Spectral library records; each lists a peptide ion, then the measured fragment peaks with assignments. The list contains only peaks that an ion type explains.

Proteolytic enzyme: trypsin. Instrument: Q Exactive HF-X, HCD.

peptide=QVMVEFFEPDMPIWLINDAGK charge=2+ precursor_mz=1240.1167
[104.055, 15](M immonium) [120.082, 13](F immonium) [200.142, 35](a2) [228.137, 61](b2) [229.120, 22](int VE) [231.119, 20](int VM) [275.175, 12](y3) [277.122, 15](int EF) [341.169, 18](b3-H2O) [342.151, 29](b3-NH3)
[359.179, 66](b3) [360.162, 24](int MVE) [440.238, 15](b4-H2O) [441.223, 38](b4-NH3) [458.250, 27](b4) [504.248, 50](y5) [507.231, 14](int MVEF) [569.284, 19](b5-H2O) [570.266, 39](b5-NH3) [587.294, 24](b5)
[617.335, 36](y6) [717.334, 17](b6-NH3) [730.420, 31](y7) [734.364, 18](b6) [853.445, 14](a7) [881.441, 12](b7) [916.501, 33](y8) [1010.480, 12](b8) [1126.642, 36](y10) [1257.688, 17](y11)
[1469.767, 100](y13) [1598.807, 22](y14) [1745.892, 14](y15)
P(correct): 99%

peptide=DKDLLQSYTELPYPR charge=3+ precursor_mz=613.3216
[101.073, 5](Q immonium) [136.077, 60](Y immonium) [201.126, 6](int DL-CO) [229.120, 5](int DL) [231.100, 7](int TE) [255.148, 9](y2-NH3) [266.651, 16](y4++) [272.175, 12](y2) [435.241, 6](y3) [472.247, 7](b4)
[532.294, 100](y4) [585.332, 8](b5) [645.380, 17](y5) [713.392, 5](b6) [774.423, 15](y6) [782.412, 5](b7-H2O) [800.430, 7](b7) [875.471, 17](y7) [1125.574, 5](y9) [1193.588, 7](b10)
P(correct): 99%